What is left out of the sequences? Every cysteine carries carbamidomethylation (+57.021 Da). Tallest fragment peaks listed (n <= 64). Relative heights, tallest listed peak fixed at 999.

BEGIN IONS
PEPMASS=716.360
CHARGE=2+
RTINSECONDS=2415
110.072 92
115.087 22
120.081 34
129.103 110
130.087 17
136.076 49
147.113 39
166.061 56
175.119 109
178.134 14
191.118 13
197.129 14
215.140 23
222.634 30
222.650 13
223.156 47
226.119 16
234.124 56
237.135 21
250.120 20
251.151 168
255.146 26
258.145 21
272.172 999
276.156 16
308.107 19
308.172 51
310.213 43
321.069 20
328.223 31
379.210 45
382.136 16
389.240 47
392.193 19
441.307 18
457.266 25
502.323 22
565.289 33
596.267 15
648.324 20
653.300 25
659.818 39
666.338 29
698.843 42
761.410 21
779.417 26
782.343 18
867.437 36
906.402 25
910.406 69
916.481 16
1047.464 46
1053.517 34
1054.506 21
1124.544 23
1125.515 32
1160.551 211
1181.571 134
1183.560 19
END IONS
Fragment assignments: 175.119 (y1 +R), 272.172 (y2 +P), 653.300 (y5 +HED), 867.437 (y7 +TL), 1053.517 (y8 +W), 1124.544 (y9 +A), 1181.571 (y10 +G), 659.818 (y11²⁺ +H), 251.151 (b2 +LH), 308.172 (b3 +G), 379.210 (b4 +A), 565.289 (b5 +W), 666.338 (b6 +T), 779.417 (b7 +L), 916.481 (b8 +H), 1160.551 (b10 +ED), 255.146 (y2-NH3), 648.324 (b6-H2O), 761.410 (b7-H2O), 223.156 (a2), 197.129 (TL-H2O internal), 215.140 (TL internal), 382.136 (HED internal), 110.072 (immonium H)
Interpretation: LHGAWTLHEDPR (99%)
Elemental formula: C64H94N20O18 | Monoisotopic mass: 1430.7055 Da | Intensity explained: 67% | Cleavages seen: 10 of 11 | Protein match: Calpain-5 (CAPN5, O15484) | Location: 359-370 | Measured neutral mass: 1430.705 Da | Order not shown by the fragments: E9-D10

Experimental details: Material from Homo sapiens was analysed. Protein digestion was performed with trypsin. Fragmented using HCD.